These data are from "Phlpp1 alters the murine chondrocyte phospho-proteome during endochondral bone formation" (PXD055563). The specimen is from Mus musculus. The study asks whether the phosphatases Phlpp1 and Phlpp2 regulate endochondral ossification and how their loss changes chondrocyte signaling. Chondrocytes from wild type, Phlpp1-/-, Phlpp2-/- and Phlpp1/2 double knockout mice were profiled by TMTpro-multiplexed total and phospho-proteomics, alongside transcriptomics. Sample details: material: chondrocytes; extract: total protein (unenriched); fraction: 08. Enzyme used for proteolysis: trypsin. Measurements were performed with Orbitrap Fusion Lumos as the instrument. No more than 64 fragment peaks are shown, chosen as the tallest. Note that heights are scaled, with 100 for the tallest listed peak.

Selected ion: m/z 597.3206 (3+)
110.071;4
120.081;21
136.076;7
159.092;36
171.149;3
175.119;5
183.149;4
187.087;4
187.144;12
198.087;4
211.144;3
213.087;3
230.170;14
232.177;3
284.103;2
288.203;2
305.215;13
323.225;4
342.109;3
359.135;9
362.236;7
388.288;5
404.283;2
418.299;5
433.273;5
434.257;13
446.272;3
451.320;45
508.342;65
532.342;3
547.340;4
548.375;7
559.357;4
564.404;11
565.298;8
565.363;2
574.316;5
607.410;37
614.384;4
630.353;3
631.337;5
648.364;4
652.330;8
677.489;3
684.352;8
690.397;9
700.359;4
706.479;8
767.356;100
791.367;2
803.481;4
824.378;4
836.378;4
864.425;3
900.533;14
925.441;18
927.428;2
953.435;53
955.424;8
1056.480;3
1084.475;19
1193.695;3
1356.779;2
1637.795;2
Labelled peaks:
m/z 159.092: imm W
m/z 305.215: cleaved tag
m/z 434.257: b1
m/z 451.320: y1
m/z 508.342: y2
m/z 565.298: b2
m/z 607.410: y3
m/z 652.330: b3
m/z 706.479: y4
m/z 767.356: b4
m/z 925.441: a5
m/z 953.435: b5
m/z 1056.480: a6
m/z 1084.475: b6
Proposed sequence: [+304.2071]-EMSDWMVVGK[+304.2071] [99%]
Mods: a TMTpro tag on the N-terminus and a TMTpro tag on K10
Calculated monoisotopic mass: 1788.9400 Da
Mass error: +0.0 ppm
Explained intensity: 62%
Backbone bonds with an ion: 9 of 9
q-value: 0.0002
Measured neutral mass: 1788.940 Da
Order not fixed by the main ion series: none